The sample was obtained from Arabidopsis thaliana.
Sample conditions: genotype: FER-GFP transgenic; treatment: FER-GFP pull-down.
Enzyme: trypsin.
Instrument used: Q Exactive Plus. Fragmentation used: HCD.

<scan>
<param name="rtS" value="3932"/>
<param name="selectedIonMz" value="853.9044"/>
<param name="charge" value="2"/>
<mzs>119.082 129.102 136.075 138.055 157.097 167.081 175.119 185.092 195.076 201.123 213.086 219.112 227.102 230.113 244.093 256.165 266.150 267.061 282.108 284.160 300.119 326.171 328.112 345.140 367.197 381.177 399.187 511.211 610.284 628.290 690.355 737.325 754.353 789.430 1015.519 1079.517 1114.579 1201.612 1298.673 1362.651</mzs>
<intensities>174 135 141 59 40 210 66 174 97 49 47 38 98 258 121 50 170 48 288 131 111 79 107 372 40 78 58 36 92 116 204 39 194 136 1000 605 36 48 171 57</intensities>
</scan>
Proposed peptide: TQDPSVPEVPYM[Oxidation]TAR
How sure: good
Other possibilities: n/a
PTMs: oxidation on M12 | Chemical formula: C73H115N19O26S | Calculated mass: 1705.7981 Da | Error: -2.3 ppm | Intensity explained: 75% | Bonds covered: 5 of 14 | Cleavage: one end was not made by the enzyme | Stretches of unproven order: T1-Q2, P4-V6, P7-V9, P10-A14
Identified fragments: 175.119 y1, 754.353 y6, 1079.517 y9, 230.113 b2, 345.140 b3, 628.290 b6, 690.355 y6-CH4SO, 737.325 y6-NH3, 789.430 y7-CH4SO, 1015.519 y9-CH4SO, 1114.579 y10-CH4SO, 1201.612 y11-CH4SO, 1298.673 y12-CH4SO, 213.086 b2-NH3, 328.112 b3-NH3, 511.211 b5-H2O, 610.284 b6-H2O, 266.150 int(PSV-H2O), 282.108 int(DPS-H2O), 284.160 int(PSV), 300.119 int(DPS), 326.171 int(VPE), 399.187 int(DPSV), 136.075 imm(Y)